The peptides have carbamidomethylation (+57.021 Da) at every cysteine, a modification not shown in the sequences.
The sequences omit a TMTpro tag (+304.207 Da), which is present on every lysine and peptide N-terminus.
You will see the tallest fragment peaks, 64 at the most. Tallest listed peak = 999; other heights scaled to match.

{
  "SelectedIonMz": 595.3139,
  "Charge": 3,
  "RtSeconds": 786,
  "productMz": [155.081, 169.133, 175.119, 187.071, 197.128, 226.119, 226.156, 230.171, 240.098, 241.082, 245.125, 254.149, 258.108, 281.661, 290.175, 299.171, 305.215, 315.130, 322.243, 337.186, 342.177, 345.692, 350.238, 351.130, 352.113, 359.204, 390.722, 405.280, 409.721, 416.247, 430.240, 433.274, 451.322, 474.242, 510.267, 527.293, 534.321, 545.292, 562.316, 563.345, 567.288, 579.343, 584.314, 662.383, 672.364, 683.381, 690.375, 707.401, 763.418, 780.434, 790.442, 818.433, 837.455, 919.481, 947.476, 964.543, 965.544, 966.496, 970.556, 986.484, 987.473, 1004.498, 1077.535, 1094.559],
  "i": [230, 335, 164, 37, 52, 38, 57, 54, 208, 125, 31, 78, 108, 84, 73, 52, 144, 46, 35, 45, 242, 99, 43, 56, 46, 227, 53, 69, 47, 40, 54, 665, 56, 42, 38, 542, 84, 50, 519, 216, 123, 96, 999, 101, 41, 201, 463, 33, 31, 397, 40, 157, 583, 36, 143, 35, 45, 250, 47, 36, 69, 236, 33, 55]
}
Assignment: QEQQEGPVGPAPSR - firm, 99%
Theoretical neutral mass: 1782.9185 Da | Explained intensity: 85% | Bonds covered: 12 of 13 | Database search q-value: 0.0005 | Neutral mass: 1782.920 Da | Order not shown by the fragments: P12-S13
What each peak is: 155.081 (GP internal), 169.133 (PV-CO internal), 175.119 (y1), 187.071 (EG internal), 197.128 (PV internal), 226.119 (GPA internal), 240.098 (EQ-H2O internal), 245.125 (y2-NH3), 254.149 (GPV internal), 258.108 (EQ internal), 305.215 (whole tag), 315.130 (QEG internal), 342.177 (y3-NH3), 359.204 (y3), 390.722 (y8++), 405.280 (a1), 430.240 (y4), 433.274 (b1), 510.267 (y5-NH3), 527.293 (y5), 534.321 (a2), 545.292 (b2-NH3), 562.316 (b2), 567.288 (y6-NH3), 584.314 (y6), 662.383 (a3), 672.364 (b3-H2O), 683.381 (y7), 690.375 (b3), 780.434 (y8), 790.442 (a4), 818.433 (b4), 837.455 (y9), 919.481 (a5), 947.476 (b5), 966.496 (y10), 986.484 (b6-H2O), 987.473 (b6-NH3), 1004.498 (b6), 1077.535 (y11-NH3), 1094.559 (y11)

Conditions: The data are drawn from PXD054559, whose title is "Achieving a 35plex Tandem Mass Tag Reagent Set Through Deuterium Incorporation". The material is from Homo sapiens. Sample details: material: cells. The protease used was trypsin. Fragmentation method: HCD.